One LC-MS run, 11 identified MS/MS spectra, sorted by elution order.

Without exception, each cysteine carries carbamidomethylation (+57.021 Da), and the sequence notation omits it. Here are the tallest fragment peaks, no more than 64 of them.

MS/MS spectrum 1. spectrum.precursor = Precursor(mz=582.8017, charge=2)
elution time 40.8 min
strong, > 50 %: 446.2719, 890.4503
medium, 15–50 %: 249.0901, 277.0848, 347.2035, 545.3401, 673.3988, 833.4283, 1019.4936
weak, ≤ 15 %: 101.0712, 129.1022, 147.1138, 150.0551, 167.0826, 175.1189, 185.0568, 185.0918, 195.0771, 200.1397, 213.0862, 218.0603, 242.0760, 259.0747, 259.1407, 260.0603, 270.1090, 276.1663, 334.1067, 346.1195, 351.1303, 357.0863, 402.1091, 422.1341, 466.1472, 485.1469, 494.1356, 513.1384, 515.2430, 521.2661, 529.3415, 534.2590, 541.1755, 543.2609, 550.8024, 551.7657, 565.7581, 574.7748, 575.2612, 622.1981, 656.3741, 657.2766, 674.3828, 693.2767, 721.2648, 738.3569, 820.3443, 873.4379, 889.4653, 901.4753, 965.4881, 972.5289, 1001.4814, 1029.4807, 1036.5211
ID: KANLDLM(+15.99)STR - highly likely, 90%
Fragment assignments: 175.12 = y1 +R; 276.17 = y2 +T; 738.36 = y6; 965.49 = y8 +NL; 1036.52 = y9 +A; 200.14 = b2 +KA; 889.47 = b8; 259.14 = y2-NH3; 833.43 = y7-H2O; 901.48 = y8-CH4SO; 1019.49 = y9-NH3
Another precursor seems to contribute: M(+15.99)EGCQVVATR [z=2] - 277.08 = b2; 334.11 = b3; 347.20 = y3; 446.27 = y4; 545.34 = y5; 622.20 = b5; 673.40 = y6; 721.26 = b6

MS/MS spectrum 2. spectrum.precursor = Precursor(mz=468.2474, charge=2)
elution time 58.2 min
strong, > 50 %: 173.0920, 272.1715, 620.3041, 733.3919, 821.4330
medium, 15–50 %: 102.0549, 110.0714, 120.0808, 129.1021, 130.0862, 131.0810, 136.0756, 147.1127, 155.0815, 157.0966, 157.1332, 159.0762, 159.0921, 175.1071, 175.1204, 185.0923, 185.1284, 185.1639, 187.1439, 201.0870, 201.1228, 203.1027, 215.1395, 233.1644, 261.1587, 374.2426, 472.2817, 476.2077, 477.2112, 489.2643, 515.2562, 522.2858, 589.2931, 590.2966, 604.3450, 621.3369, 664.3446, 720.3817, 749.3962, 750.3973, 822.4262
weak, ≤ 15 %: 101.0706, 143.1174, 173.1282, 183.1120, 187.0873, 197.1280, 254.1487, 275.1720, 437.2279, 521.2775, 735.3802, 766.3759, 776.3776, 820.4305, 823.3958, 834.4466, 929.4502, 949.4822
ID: TTLMDVGAK - almost certain, 99%
Fragment assignments: 147.11 = y1 +K; 275.17 = y3 +GA; 374.24 = y4 +V; 489.26 = y5 +D; 620.30 = y6 +M; 733.39 = y7 +L; 834.45 = y8 +T; 203.10 = b2 +TT; 129.10 = y1-H2O; 130.09 = y1-NH3; 201.12 = y2-NH3; 185.09 = b2-H2O; 175.11 = a2

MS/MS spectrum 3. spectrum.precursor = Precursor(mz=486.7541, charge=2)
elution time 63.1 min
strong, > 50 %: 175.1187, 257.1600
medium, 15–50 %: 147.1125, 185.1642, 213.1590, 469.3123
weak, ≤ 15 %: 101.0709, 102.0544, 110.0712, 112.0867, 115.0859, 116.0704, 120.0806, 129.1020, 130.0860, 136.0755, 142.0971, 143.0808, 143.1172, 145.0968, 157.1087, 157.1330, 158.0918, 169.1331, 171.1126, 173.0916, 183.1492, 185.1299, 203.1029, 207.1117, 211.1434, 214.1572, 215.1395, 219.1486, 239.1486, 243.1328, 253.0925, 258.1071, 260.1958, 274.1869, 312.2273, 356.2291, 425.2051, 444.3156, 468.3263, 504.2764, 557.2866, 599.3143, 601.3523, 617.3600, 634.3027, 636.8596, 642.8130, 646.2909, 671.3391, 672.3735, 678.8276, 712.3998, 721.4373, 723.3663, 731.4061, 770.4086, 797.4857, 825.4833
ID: TTVFVYDK - highly likely, 90%
Fragment assignments: 147.11 = y1 +K; 425.21 = y3 +YD; 671.34 = y5 +FV; 770.41 = y6 +V; 203.10 = b2 +TT; 129.10 = y1-H2O; 130.09 = y1-NH3; 120.08 = Imm-F; 136.08 = Imm-Y

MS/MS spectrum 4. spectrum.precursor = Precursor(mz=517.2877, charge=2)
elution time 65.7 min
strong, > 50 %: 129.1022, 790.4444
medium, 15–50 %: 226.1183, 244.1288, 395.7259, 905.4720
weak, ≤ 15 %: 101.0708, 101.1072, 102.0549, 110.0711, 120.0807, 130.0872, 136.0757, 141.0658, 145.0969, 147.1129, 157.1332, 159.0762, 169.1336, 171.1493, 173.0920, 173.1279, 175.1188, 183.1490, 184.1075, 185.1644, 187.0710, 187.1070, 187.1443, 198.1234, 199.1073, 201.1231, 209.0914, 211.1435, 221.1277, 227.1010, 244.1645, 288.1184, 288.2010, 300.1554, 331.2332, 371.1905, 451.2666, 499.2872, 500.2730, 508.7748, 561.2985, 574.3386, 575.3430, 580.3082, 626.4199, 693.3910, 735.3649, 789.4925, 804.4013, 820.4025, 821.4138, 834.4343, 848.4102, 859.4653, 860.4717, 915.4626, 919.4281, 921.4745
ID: KDPLEYLR - almost certain, 99%
Fragment assignments: 175.12 = y1 +R; 288.20 = y2 +L; 451.27 = y3 +Y; 580.31 = y4 +E; 693.39 = y5 +L; 790.44 = y6 +P; 395.73 = y6 2+; 905.47 = y7 +D; 244.13 = b2 +KD; 226.12 = b2-H2O; 227.10 = b2-NH3; 101.11 = a1; 508.77 = parent-NH3 2+; 183.15 = internal-PL-CO; 211.14 = internal-PL; 102.05 = Imm-E; 136.08 = Imm-Y

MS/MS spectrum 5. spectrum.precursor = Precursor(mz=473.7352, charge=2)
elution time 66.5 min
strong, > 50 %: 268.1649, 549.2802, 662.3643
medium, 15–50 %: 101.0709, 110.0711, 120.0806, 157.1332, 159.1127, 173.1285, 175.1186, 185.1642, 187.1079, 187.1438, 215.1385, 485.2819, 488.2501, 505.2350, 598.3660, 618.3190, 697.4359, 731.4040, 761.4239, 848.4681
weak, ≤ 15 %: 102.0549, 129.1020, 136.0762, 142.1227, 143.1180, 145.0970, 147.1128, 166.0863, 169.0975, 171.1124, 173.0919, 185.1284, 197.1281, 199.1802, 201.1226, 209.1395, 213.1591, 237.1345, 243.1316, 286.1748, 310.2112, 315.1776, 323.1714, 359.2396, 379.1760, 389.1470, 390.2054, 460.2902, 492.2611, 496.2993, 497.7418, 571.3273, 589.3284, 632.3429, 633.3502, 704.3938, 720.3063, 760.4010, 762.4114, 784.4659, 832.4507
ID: TAGQTPPQF - highly likely, 90%
Fragment assignments: 166.09 = y1 +F; 488.25 = y4 +PPQ; 173.09 = b2 +TA; 145.10 = a2; 101.07 = Imm-Q; 120.08 = Imm-F
Another precursor seems to contribute: VSVIGIGM(+15.99)R [z=2] - 175.12 = y1; 187.11 = b2; 286.17 = b3; 379.18 = y3; 492.26 = y4; 549.28 = y5; 662.36 = y6; 848.47 = y8

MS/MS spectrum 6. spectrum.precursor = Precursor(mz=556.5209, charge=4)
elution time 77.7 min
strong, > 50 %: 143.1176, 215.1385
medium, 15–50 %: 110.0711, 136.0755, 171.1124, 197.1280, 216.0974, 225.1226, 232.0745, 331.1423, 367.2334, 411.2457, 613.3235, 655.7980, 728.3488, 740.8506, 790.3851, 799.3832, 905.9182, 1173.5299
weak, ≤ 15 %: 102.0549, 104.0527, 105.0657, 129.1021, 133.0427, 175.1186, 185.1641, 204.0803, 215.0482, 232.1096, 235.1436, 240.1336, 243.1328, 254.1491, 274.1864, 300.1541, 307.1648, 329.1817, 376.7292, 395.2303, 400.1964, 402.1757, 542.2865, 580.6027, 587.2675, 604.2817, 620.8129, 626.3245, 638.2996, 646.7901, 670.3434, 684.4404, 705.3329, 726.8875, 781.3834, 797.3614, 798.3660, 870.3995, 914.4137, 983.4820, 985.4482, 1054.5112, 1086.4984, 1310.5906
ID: ELGIACVAVHSTADADAMHVR - almost certain, 99%
Fragment assignments: 175.12 = y1 +R; 274.19 = y2 +V; 411.25 = y3 +H; 542.29 = y4 +M; 613.32 = y5 +A; 307.16 = y5 2+; 728.35 = y6 +D; 799.38 = y7 +A; 400.20 = y7 2+; 914.41 = y8 +D; 985.45 = y9 +A; 1086.50 = y10 +T; 1173.53 = y11 +S; 587.27 = y11 2+; 1310.59 = y12 +H; 655.80 = y12 2+; 705.33 = y13 2+ +V; 740.85 = y14 2+ +A; 790.39 = y15 2+ +V; 870.40 = y16 2+ +C; 580.60 = y16 3+; 905.92 = y17 2+ +A; 604.28 = y17 3+; 243.13 = b2 +EL; 300.15 = b3 +G; 781.38 = y7-H2O; 646.79 = y12-H2O 2+; 225.12 = b2-H2O; 395.23 = b4-H2O; 102.05 = a1; 215.14 = a2; 143.12 = internal-LG-CO; 171.11 = internal-LG; 204.08 = internal-AC-CO; 232.07 = internal-AC; 331.14 = internal-ACV; 104.05 = Imm-M; 110.07 = Imm-H; 133.04 = Imm-C(cam)

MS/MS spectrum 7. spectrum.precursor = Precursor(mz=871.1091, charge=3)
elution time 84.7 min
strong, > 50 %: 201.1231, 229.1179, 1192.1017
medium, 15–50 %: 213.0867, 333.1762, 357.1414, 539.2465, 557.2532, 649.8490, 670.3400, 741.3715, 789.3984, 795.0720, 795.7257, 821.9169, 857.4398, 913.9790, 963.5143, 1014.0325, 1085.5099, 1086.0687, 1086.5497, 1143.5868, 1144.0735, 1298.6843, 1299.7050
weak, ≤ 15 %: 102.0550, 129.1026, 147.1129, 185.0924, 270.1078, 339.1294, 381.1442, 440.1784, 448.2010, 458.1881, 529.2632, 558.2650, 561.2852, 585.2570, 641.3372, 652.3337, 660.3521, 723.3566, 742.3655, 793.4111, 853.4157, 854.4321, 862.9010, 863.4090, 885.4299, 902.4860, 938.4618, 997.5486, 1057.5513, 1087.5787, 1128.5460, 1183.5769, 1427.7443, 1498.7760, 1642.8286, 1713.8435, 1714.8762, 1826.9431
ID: VEPDGSTVIAGSAEPNGKLEVLDGEK - almost certain, 99%
Fragment assignments: 147.11 = y1 +K; 333.18 = y3 +GE; 448.20 = y4 +D; 561.29 = y5 +L; 660.35 = y6 +V; 789.40 = y7 +E; 902.49 = y8 +L; 1087.58 = y10 +GK; 1298.68 = y12 +PN; 649.85 = y12 2+; 1427.74 = y13 +E; 1498.78 = y14 +A; 793.41 = y15 2+ +S; 1642.83 = y16 +G; 821.92 = y16 2+; 1713.84 = y17 +A; 857.44 = y17 2+; 1826.94 = y18 +I; 913.98 = y18 2+; 963.51 = y19 2+ +V; 1014.03 = y20 2+ +T; 1057.55 = y21 2+ +S; 1086.07 = y22 2+ +G; 1143.59 = y23 2+ +D; 1192.10 = y24 2+ +P; 795.07 = y24 3+; 229.12 = b2 +VE; 585.26 = b6; 129.10 = y1-H2O; 641.34 = y12-NH3 2+; 741.37 = y14-NH3 2+; 1183.58 = y24-NH3 2+; 201.12 = a2; 557.25 = a6; 185.09 = internal-PD-CO; 213.09 = internal-PD; 270.11 = internal-PDG; 357.14 = internal-PDGS; 458.19 = internal-PDGST; 102.06 = Imm-E

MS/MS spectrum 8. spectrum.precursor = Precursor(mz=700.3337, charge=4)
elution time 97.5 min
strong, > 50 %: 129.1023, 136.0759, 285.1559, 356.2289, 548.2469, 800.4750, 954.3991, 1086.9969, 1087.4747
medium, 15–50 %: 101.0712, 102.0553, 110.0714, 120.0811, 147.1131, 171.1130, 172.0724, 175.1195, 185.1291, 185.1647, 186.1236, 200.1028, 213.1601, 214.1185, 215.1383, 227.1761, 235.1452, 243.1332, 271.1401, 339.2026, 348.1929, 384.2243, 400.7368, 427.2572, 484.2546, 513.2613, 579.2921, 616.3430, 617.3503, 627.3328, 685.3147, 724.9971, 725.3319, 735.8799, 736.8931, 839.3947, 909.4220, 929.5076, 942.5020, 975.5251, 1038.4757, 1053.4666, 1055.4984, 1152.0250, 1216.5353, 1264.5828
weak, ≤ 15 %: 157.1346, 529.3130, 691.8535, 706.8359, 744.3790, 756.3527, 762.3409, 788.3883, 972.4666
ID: IGNVIEPDEYEKFPTYFAHPEM(+15.99)R - highly likely, 90%
Fragment assignments: 175.12 = y1 +R; 548.25 = y4 +PEM(+15.99); 685.31 = y5 +H; 756.35 = y6 +A; 1264.58 = y10; 1038.48 = y16 2+; 1087.00 = y17 2+ +P; 725.00 = y17 3+; 171.11 = b2 +IG; 285.16 = b3 +N; 384.22 = b4 +V; 484.25 = y4-CH4SO; 356.23 = a4; 271.14 = internal-GNV; 102.06 = Imm-E; 110.07 = Imm-H; 120.08 = Imm-F; 136.08 = Imm-Y; 725.33 = y17 3+ isotope
Another precursor seems to contribute: LAYVDEDFLCR [z=2] - 185.13 = b2; 348.19 = b3; 954.40 = y7; 1053.47 = y8; 1216.54 = y9

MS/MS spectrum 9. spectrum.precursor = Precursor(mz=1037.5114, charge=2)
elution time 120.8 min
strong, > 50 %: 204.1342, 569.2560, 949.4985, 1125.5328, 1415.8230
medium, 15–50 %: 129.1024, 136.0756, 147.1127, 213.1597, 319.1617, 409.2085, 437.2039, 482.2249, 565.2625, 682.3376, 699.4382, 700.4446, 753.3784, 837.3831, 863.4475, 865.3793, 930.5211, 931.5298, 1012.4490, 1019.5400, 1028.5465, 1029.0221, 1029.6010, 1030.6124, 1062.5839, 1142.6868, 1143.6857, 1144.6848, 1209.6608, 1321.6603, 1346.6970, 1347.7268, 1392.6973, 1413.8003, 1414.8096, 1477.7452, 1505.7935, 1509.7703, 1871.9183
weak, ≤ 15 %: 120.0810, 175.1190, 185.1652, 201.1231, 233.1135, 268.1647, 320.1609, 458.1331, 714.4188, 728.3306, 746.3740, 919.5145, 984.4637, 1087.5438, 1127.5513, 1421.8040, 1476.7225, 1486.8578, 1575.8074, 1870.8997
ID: (-17.03)-QPDIQYHFLPVAISYDGK - highly likely, 90%
Fragment assignments: 147.11 = y1 +K; 204.13 = y2 +G; 319.16 = y3 +D; 482.22 = y4 +Y; 569.26 = y5 +S; 682.34 = y6 +I; 753.38 = y7 +A; 949.50 = y9 +PV; 1062.58 = y10 +L; 1209.66 = y11 +F; 1346.70 = y12 +H; 1509.77 = y13 +Y; 437.20 = b4; 565.26 = b5 +Q; 728.33 = b6 +Y; 865.38 = b7 +H; 1012.45 = b8 +F; 1125.53 = b9 +L; 1321.66 = b11 +PV; 1392.70 = b12 +A; 1505.79 = b13 +I; 1870.90 = b16 +SYD; 129.10 = y1-H2O; 409.21 = a4; 837.38 = a7; 984.46 = a8; 201.12 = internal-IS; 268.16 = internal-PVA; 120.08 = Imm-F; 136.08 = Imm-Y; 1871.92 = b16 isotope

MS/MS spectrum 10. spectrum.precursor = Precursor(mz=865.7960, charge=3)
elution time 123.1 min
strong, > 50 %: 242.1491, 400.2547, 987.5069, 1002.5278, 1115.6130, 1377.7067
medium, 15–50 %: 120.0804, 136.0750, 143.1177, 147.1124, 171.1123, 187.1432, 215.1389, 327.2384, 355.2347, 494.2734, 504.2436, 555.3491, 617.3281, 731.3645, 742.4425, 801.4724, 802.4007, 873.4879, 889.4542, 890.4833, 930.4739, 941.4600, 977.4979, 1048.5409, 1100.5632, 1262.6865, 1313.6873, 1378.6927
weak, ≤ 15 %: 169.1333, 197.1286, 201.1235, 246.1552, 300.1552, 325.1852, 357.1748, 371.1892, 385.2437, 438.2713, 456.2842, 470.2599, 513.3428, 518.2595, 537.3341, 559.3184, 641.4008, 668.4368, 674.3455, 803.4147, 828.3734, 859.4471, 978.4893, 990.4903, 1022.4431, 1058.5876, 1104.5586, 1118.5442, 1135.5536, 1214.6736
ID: GLITAVLSSDPEVNVIGQAGDALEAR - almost certain, 99%
Fragment assignments: 246.16 = y2 +AR; 559.32 = y5 +ALE; 674.35 = y6 +D; 731.36 = y7 +G; 802.40 = y8 +A; 930.47 = y9 +Q; 1100.56 = y11 +IG; 1313.69 = y13 +NV; 171.11 = b2 +GL; 385.24 = b4 +IT; 456.28 = b5 +A; 555.35 = b6 +V; 668.44 = b7 +L; 438.27 = b5-H2O; 537.33 = b6-H2O; 143.12 = a2; 300.16 = internal-DAL; 357.17 = internal-GDAL
Another precursor seems to contribute: VAAIDFLEMTQLPGVK [z=2] - 147.11 = y1; 242.15 = b3; 355.23 = b4; 400.25 = y4; 470.26 = b5; 617.33 = b6; 641.40 = y6; 742.44 = y7; 873.49 = y8; 990.49 = b9; 1002.53 = y9; 1115.61 = y10; 1262.69 = y11; 1377.71 = y12

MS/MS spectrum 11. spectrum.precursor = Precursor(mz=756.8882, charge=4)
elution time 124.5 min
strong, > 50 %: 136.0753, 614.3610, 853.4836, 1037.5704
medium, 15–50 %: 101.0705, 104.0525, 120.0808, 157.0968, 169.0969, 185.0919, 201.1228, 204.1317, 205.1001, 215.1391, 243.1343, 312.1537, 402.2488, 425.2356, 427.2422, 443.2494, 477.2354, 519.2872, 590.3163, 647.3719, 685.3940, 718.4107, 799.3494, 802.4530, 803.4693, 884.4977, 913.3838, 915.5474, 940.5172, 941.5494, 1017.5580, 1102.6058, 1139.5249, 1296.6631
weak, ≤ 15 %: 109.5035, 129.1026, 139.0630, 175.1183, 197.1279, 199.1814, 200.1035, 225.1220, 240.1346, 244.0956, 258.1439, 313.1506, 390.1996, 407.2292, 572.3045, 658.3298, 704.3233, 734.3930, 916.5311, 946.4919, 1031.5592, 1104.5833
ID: EISLFPMNQQAQDLLMGAPSPAAPTQLR - highly likely, 90%
Fragment assignments: 175.12 = y1 +R; 614.36 = y5; 685.39 = y6 +A; 853.48 = y8 +PA; 427.24 = y8 2+; 940.52 = y9 +S; 1037.57 = y10 +P; 519.29 = y10 2+; 1296.66 = y13 +MGA; 243.13 = b2 +EI; 443.25 = b4 +SL; 590.32 = b5 +F; 225.12 = b2-H2O; 312.15 = b3-H2O; 425.24 = b4-H2O; 572.30 = b5-H2O; 215.14 = a2; 157.10 = internal-PS-CO; 169.10 = internal-AP; 185.09 = internal-PS; 200.10 = internal-QA; 201.12 = internal-IS; 240.13 = internal-PAA; 313.15 = internal-GAPS; 101.07 = Imm-Q; 104.05 = Imm-M; 120.08 = Imm-F

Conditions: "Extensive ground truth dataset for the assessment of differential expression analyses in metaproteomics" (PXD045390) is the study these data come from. Cleavage enzyme: trypsin. Tandem mass spectra were obtained on Orbitrap Exploris 480 by means of HCD fragmentation.